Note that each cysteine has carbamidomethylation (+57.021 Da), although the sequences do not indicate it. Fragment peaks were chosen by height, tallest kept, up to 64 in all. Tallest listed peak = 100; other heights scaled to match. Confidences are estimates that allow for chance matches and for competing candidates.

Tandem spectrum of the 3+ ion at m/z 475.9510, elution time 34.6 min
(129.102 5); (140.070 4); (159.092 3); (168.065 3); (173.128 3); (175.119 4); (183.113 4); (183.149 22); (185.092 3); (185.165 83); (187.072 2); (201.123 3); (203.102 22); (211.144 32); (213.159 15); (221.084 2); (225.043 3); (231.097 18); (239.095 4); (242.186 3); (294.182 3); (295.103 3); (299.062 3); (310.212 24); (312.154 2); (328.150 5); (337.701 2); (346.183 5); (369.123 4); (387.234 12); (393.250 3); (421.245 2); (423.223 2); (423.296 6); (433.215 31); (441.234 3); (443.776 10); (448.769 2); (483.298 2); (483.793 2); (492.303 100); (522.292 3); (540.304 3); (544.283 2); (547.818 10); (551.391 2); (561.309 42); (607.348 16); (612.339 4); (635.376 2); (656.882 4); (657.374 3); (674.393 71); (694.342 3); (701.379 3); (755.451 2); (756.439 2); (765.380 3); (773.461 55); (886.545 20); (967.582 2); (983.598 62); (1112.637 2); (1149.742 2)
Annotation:
| m/z | ion |
|---|---|
| 175.119 | y1+ +R |
| 346.183 | y3+ +GN |
| 433.215 | y4+ +S |
| 561.309 | y5+ +K |
| 674.393 | y6+ +L |
| 337.701 | y6++ |
| 773.461 | y7+ +V |
| 387.234 | y7++ |
| 886.545 | y8+ +L |
| 443.776 | y8++ |
| 983.598 | y9+ +P |
| 492.303 | y9++ |
| 1112.637 | y10+ +E |
| 607.348 | y11++ +T |
| 656.882 | y12++ +V |
| 213.159 | b2+ +LV |
| 540.304 | b5+ +TEP |
| 544.283 | y5-NH3+ |
| 755.451 | y7-H2O+ |
| 756.439 | y7-NH3+ |
| 483.298 | y9-H2O++ |
| 483.793 | y9-NH3++ |
| 547.818 | y10-H2O++ |
| 522.292 | b5-H2O+ |
| 635.376 | b6-H2O+ |
| 185.165 | a2+ |
| 173.128 | internal VT-CO |
| 183.113 | internal VT-H2O |
| 183.149 | internal PL-CO |
| 201.123 | internal VT |
| 203.102 | internal TE-CO |
| 211.144 | internal PL |
| 231.097 | internal TE |
| 242.186 | internal LK |
| 310.212 | internal PLV |
| 328.150 | internal TEP |
| 423.296 | internal PLVL |
| 441.234 | internal TEPL |
| 551.391 | internal PLVLK |
Proposed peptides:
  LVTEPLVLKSGNR	firm, 99%
Chemical formula: C63H112N18O19
Share of listed intensity explained: 91%
Cleavages seen: 11 of 12
Protein's organism: Homo sapiens
Measured neutral mass: 1424.831 Da
Residues whose order the peaks leave open: G11-N12

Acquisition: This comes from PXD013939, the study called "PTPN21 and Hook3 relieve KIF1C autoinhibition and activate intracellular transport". Derived from Homo sapiens. Conditions of this sample: material: purified recombinant KIF1C-GFP; treatment: none (KIF1C alone); salt: 150 mM NaCl. Enzymatic digestion was performed using trypsin. Mass spectrometer used: Orbitrap Fusion.